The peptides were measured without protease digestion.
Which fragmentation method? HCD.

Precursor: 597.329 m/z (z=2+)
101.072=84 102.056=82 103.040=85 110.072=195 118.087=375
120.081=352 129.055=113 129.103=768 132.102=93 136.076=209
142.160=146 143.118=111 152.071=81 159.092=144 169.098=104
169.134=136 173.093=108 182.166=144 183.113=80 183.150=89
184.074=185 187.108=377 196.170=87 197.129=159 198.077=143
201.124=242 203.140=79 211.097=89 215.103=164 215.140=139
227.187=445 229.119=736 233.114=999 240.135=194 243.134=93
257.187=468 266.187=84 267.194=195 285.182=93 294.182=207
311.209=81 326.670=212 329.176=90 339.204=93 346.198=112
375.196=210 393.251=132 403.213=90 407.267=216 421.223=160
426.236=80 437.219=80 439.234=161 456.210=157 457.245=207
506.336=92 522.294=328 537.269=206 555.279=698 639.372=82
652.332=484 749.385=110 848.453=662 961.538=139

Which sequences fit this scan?
1. VPAASEPPVLDV (near certain)

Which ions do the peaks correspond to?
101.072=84 [unassigned] 102.056=82 [immonium E] 103.040=85 [unassigned] 110.072=195 [unassigned] 118.087=375 [y1]
120.081=352 [unassigned] 129.055=113 [unassigned] 129.103=768 [unassigned] 132.102=93 [unassigned] 136.076=209 [unassigned]
142.160=146 [unassigned] 143.118=111 [unassigned] 152.071=81 [unassigned] 159.092=144 [unassigned] 169.098=104 [unassigned]
169.134=136 [a2] 173.093=108 [unassigned] 182.166=144 [unassigned] 183.113=80 [unassigned] 183.150=89 [unassigned]
184.074=185 [unassigned] 187.108=377 [unassigned] 196.170=87 [unassigned] 197.129=159 [b2] 198.077=143 [unassigned]
201.124=242 [unassigned] 203.140=79 [unassigned] 211.097=89 [unassigned] 215.103=164 [y2-H2O] 215.140=139 [unassigned]
227.187=445 [unassigned] 229.119=736 [unassigned] 233.114=999 [y2] 240.135=194 [internal PAA] 243.134=93 [unassigned]
257.187=468 [unassigned] 266.187=84 [unassigned] 267.194=195 [unassigned] 285.182=93 [unassigned] 294.182=207 [internal PPV]
311.209=81 [a4] 326.670=212 [unassigned] 329.176=90 [unassigned] 339.204=93 [b4] 346.198=112 [y3]
375.196=210 [unassigned] 393.251=132 [unassigned] 403.213=90 [unassigned] 407.267=216 [internal PPVL] 421.223=160 [unassigned]
426.236=80 [b5] 437.219=80 [unassigned] 439.234=161 [unassigned] 456.210=157 [internal PAASE] 457.245=207 [unassigned]
506.336=92 [unassigned] 522.294=328 [internal PPVLD] 537.269=206 [b6-H2O] 555.279=698 [b6] 639.372=82 [y6]
652.332=484 [b7] 749.385=110 [b8] 848.453=662 [b9] 961.538=139 [b10]

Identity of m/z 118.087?
m/z: 118.087 | Ion: y1 | Description: the last residue (V), charge 1+